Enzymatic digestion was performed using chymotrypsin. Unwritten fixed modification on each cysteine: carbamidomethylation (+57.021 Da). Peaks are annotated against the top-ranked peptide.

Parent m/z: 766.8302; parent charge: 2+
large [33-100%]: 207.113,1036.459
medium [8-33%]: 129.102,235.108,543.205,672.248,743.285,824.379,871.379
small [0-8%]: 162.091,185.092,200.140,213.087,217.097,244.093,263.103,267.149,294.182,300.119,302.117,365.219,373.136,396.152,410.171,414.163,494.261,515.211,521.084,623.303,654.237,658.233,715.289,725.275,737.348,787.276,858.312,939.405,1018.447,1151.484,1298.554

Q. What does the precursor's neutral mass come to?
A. Neutral mass: 1531.646 Da; formula: (m/z − 1.00728) × 2.

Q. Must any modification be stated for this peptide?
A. Modifications to report: none.

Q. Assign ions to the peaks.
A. internal-DP-CO at 185.092, internal-AK at 200.140, a2 at 207.113, internal-DP at 213.087, b2-H2O at 217.097, b2 at 235.108, internal-NE at 244.093, internal-FD at 263.103, y2 at 294.182, internal-PDS at 300.119, y3 at 365.219, internal-NEE at 373.136, internal-FFD at 410.171, internal-PDSN at 414.163, y4 at 494.261, internal-PDSNE at 543.205, y5 at 623.303, internal-PDSNEE at 672.248, y6 at 737.348, y7 at 824.379, y8 at 939.405, y9-H2O at 1018.447, y9 at 1036.459, y10 at 1151.484, y11 at 1298.554

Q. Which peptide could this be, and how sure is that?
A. SFFDPDSNEEAKF
P(correct): 99%

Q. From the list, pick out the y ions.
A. y2, y3, y4, y5, y6, y7, y8, y9, y10 and y11.

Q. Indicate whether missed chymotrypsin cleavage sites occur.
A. Cleavage did not occur after F2 and F3; the total is 2.

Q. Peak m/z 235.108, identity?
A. m/z: 235.108 | Ion: b2 | Description: the first 2 residues (SF), charge 1+

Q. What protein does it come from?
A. Endoplasmic reticulum resident protein 44.2 (erp-44.2, Q17688), residues 203 to 215.